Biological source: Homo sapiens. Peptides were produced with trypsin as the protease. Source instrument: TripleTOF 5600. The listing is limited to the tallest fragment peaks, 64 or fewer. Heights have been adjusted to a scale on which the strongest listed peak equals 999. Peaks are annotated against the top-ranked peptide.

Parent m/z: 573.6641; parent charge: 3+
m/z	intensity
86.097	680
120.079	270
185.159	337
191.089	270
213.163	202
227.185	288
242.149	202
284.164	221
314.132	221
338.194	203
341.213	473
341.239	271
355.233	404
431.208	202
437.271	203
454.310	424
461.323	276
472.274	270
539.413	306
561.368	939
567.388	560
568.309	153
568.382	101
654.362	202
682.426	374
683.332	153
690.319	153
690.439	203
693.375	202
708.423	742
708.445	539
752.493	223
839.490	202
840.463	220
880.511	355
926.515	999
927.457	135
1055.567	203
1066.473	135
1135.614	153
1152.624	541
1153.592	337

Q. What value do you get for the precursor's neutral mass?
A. Using (m/z − 1.00728) × 3, the mass is 1717.970 Da.

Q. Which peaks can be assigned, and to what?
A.
926.515	y8
561.368	y5
708.423	y6
86.097	immonium L/I
567.388	b5
1152.624	y10
341.213	b3
454.310	b4
880.511	b8
120.079	immonium F
437.271	b4-NH3
1055.567	y9
213.163	b2
839.490	y7

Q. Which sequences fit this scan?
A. {"VLQIIPESMFTSLLK": "99%"}

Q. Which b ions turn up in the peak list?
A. b2, b3, b4, b5 and b8.